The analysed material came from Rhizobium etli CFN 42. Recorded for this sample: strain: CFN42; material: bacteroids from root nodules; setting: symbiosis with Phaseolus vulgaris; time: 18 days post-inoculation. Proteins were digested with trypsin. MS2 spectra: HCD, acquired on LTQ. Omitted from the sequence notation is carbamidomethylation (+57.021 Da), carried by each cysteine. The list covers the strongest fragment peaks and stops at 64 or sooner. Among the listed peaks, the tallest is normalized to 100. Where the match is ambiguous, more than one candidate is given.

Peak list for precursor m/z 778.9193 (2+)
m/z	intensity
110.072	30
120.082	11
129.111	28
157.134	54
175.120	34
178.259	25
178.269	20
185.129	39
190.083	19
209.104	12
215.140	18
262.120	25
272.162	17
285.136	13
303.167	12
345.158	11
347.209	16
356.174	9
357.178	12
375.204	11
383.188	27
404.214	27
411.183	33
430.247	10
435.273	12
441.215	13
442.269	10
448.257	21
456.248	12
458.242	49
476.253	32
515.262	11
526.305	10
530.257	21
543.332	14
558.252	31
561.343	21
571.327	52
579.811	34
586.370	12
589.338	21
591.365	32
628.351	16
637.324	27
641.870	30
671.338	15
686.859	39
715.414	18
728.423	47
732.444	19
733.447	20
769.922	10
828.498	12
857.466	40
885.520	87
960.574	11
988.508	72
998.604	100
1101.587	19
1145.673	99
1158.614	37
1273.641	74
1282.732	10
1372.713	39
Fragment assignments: y1 +R 175.12 | y3 +FI 435.27 | y5 +GV 591.37 | y6 +H 728.42 | y7 +E 857.47 | y8 +M 988.51 | y9 +L 1101.59 | y10 +G 1158.61 | y10 2+ 579.81 | y11 +D 1273.64 | y11 2+ 637.32 | y12 +V 1372.71 | y12 2+ 686.86 | b2 +AI 185.13 | b5 +VDG 456.25 | a2 157.13 | prec-H2O 2+ 769.92 | imm H 110.07 | imm F 120.08
Matches:
1) AIVDGLMEHGVFIR [0.99]
Modifications: none | Molecular formula: C70H113N19O19S | Calculated monoisotopic mass: 1555.8181 Da | Precursor mass error: +3.8 ppm | Intensity explained: 37% | Bonds covered: 10 of 13 | Taxon: Rhizobium etli | Order taken from the database: A1-I2, G10-V11, F12-I13
Further peaks fit a co-eluting peptide: MAAHFLGIELNAIR/2 at m/z 778.43, with b4 411.18 | b5 558.25 | y5 586.37 | b6 671.34 | y6 715.41 | y7 828.50 | y8 885.52 | y9 998.60 | y10 1145.67 | y11 1282.73